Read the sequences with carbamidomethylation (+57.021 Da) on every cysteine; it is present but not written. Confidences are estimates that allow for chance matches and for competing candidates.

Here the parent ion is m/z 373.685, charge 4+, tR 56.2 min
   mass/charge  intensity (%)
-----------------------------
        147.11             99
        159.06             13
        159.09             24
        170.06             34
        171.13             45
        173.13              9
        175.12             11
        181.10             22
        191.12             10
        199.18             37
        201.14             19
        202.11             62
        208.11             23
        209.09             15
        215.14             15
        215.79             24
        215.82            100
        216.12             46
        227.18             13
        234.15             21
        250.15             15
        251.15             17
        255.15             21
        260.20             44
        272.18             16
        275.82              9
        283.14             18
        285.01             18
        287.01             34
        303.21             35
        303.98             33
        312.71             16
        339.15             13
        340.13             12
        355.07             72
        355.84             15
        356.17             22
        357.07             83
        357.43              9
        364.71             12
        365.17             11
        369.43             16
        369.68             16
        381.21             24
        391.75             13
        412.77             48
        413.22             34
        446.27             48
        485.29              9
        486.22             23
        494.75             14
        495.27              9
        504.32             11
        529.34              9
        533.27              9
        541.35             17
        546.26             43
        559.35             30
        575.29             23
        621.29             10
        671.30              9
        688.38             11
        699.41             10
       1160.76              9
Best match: QPMFYHLGHFSK
Probability: 0.99
Competing matches: none
Mods: none
Formula: C71H98N18O16S
Explained intensity: 22%
Protein match: Lysosomal acid glucosylceramidase (GBA1, Q2KHZ8)
Precursor neutral mass: 1490.711 Da
Fragment matches:
- 147.11: y1+
- 208.11: b2-H2O+
- 209.09: b2-NH3+
- 234.15: y2+
- 275.82: y7+++
- 339.15: b3-H2O+
- 340.13: b3-NH3+
- 369.43: p-NH3++++
- 369.68: p-NH3++++ isotope
- 381.21: y3+
- 413.22: y7++
- 486.22: b4-H2O+
- 494.75: y8++
- 575.29: y5+
- 621.29: b10-NH3++
- 688.38: y6+

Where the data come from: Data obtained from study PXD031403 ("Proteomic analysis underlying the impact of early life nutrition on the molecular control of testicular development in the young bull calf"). Species sampled: Bos taurus. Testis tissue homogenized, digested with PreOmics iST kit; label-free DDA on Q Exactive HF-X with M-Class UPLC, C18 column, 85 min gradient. Conditions of this sample: material: testes parenchyma. Peptides were generated by digestion with trypsin. How were the ions fragmented? By HCD.